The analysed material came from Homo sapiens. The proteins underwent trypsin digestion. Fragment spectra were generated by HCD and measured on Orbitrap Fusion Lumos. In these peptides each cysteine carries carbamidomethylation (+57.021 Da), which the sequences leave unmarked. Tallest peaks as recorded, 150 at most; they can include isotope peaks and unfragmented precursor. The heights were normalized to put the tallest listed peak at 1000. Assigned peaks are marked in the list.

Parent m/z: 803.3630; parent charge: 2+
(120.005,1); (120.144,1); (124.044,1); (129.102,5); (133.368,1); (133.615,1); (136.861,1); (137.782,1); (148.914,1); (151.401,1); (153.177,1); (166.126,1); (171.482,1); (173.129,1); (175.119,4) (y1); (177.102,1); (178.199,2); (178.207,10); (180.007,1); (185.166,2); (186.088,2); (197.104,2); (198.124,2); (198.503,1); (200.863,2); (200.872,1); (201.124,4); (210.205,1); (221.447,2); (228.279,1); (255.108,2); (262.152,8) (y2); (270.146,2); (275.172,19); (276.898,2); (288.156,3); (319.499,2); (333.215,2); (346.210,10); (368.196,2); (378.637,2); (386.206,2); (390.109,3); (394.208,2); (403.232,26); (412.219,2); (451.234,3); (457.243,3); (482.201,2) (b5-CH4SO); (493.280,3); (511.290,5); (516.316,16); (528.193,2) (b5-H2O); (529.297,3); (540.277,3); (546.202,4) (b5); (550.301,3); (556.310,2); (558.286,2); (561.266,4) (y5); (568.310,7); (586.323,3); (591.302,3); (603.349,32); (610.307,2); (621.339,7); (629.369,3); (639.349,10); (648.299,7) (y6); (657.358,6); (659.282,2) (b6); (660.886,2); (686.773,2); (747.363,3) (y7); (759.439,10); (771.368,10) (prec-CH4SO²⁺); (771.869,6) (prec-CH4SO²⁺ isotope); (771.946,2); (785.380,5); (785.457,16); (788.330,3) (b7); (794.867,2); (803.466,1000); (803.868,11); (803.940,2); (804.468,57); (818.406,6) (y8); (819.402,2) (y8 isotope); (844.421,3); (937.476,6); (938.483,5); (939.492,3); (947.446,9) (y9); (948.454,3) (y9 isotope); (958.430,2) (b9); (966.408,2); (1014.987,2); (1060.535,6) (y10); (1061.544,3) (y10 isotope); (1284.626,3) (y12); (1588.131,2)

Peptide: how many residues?
Residues: 15.

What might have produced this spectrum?
SSM[Oxidation]SHLEAVSPSDSR - 98%

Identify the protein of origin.
Histone-lysine N-methyltransferase SETD5 (SETD5, Q9C0A6), residues 1135 to 1149.

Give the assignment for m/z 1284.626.
Ion y12 is the peak at m/z 1284.626: the last 12 residues (SHLEAVSPSDSR), charge 1+.